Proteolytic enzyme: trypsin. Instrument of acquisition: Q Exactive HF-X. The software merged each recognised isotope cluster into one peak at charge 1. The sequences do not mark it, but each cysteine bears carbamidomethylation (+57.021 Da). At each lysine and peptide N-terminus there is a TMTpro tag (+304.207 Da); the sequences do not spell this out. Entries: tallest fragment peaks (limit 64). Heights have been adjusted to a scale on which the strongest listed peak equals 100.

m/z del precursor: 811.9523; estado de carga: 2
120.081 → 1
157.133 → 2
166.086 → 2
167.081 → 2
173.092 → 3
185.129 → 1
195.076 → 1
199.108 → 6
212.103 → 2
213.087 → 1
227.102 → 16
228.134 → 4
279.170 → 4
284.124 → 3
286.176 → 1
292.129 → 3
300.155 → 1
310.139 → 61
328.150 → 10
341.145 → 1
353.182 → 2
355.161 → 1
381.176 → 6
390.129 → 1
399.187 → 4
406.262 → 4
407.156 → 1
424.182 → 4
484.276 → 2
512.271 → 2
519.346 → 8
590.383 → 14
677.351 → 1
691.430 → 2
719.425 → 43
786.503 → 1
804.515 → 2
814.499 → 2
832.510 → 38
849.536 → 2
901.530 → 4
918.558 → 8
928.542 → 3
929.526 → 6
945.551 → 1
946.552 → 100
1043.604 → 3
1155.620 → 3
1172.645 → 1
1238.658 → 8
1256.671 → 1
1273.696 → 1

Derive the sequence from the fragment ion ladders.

Precursor m/z 811.9523, charge 2+, neutral mass 1621.890 Da.

y fragments, read from the C-terminus, starting with one water and one proton (19.018):
y1 166.086: +147.068 = F
y2 279.170: +113.084 = L/I
y 677.351: +398.181 = a gap, not read here
From the final y ion to the whole peptide (MH+): 945.55 = a gap, not read here

In the b series, reading runs from the N-terminus and begins at a proton (1.007):
b1 406.262: +405.255 = T with the terminal +304.21
b2 519.346: +113.084 = L/I
b3 590.383: +71.037 = A
b4 719.425: +129.042 = E
b5 832.510: +113.085 = L/I
b6 946.552: +114.042 = N
b7 1043.604: +97.052 = P
b8 1172.645: +129.041 = E
b9 1273.696: +101.051 = T
From the end of the b ladder to the whole peptide (MH+, less water): 331.19 = a gap, not read here

The complement of y 279.170 lies 71.04 from b 1273.696: A

The match is TLAELNPETALF (calculated mass 1621.889 Da). The mass differences alone cannot distinguish L from I.

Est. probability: 99%
Annotated peaks: {"immonium F": 120.08, "internal LA-CO": 157.13, "y1": 166.09, "internal TA": 173.09, "internal LA": 185.13, "internal PE-CO": 199.11, "internal NP": 212.10, "internal PE": 227.10, "internal LN": 228.13, "y2": 279.17, "internal TAL": 286.18, "internal PET-H2O": 310.14, "internal PET": 328.15, "internal NPE": 341.15, "internal PETA": 399.19, "b1": 406.26, "internal PETAL": 512.27, "b2": 519.35, "b3": 590.38, "y6": 677.35, "a4": 691.43, "b4": 719.43, "a5": 804.52, "b5-H2O": 814.50, "b5": 832.51, "a6": 918.56, "b6-H2O": 928.54, "b6-NH3": 929.53, "b6": 946.55, "b7": 1043.60, "b8-NH3": 1155.62, "b8": 1172.65, "b9-NH3": 1256.67, "b9": 1273.70}